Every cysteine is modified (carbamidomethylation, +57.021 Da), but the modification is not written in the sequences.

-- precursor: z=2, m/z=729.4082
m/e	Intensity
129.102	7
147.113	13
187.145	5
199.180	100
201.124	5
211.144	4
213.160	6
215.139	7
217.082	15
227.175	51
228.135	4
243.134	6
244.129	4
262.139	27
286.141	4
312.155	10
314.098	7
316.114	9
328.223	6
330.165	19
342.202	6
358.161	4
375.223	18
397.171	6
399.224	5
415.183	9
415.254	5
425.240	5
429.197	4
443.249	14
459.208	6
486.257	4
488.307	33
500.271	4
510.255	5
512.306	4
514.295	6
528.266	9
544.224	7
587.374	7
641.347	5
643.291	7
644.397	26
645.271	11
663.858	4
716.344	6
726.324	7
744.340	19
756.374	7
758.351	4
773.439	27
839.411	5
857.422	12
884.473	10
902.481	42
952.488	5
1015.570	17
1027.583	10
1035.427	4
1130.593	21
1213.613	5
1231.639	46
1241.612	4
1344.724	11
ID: ILTDIEEGVLIDK
Certainty: 0.99
Modified residues: none
Chemical formula: C65H112N14O23
Precursor mass error: -0.4 ppm
Intensity explained: 77%
Backbone bonds with an ion: 12 of 12
From protein: Oxygen-regulated protein 1 (RP1, P56715)
Species: Homo sapiens
Neutral mass: 1456.802 Da
Annotation:
- y1-H2O, 129.10
- y1, 147.11
- internal LT-CO, 187.15
- a2, 199.18
- internal VL, 213.16
- internal LT, 215.14
- internal TD, 217.08
- b2, 227.18
- internal IE, 243.13
- y2-H2O, 244.13
- y2, 262.14
- internal EGV, 286.14
- internal LTD-H2O, 312.16
- internal EEG, 316.11
- b3, 328.22
- internal LTD, 330.17
- internal LID, 342.20
- internal DIE, 358.16
- y3, 375.22
- internal EGVL, 399.22
- internal EEGV, 415.18
- a4, 415.25
- b4-H2O, 425.24
- internal IEEG, 429.20
- b4, 443.25
- internal TDIE, 459.21
- y4, 488.31
- y5, 587.37
- y6, 644.40
- y12-H2O(2+), 663.86
- y7, 773.44
- y8-H2O, 884.47
- y8, 902.48
- y9, 1015.57
- y10, 1130.59
- y11, 1231.64
- y12, 1344.72

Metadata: The biological material was derived from Homo sapiens. Proteolytic enzyme: trypsin. Dissociation method: HCD.